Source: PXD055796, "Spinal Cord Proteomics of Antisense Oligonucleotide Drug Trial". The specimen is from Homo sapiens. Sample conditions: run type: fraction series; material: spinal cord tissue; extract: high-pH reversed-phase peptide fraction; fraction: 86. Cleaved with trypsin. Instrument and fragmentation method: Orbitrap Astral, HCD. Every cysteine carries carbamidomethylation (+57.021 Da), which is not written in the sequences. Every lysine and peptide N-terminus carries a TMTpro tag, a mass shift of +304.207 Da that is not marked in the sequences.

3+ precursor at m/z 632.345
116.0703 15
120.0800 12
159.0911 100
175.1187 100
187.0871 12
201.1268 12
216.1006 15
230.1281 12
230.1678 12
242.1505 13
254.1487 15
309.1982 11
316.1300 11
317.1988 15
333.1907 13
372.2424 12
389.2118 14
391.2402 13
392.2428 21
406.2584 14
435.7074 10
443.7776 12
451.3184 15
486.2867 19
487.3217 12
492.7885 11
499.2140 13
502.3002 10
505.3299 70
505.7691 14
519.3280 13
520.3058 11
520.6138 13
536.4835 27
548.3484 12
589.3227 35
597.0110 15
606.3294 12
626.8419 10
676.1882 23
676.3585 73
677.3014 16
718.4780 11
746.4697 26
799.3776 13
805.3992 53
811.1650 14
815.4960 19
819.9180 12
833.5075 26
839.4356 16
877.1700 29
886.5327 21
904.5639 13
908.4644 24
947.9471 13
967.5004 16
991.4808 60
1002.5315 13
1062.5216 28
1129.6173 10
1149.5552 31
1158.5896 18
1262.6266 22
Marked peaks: y1 at 175.1187; y3 at 389.2118; y4 at 502.3002; y5 at 589.3227; y6 at 676.3585; y7 at 805.3992; y8 at 991.4808; y9 at 1062.5216; y10 at 1149.5552; y11 at 1262.6266; b1 at 392.2428; b2 at 505.3299; b4 at 746.4697; b5 at 833.5075; b2-H2O at 487.3217; b5-H2O at 815.4960; b6-H2O at 886.5327; a4 at 718.4780; internal LQ at 242.1505; internal WE at 316.1300; imm W at 159.0911
Suggested sequence: SLQLSAWESSIVDR
Reliability: near certain, 99%
Mods: only the fixed ones | Bond coverage: 12 of 13 | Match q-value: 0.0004 | From protein: MAP7 domain-containing protein 1 (MAP7D1, Q3KQU3) | Protein's organism: Homo sapiens | Precursor neutral mass: 1894.013 Da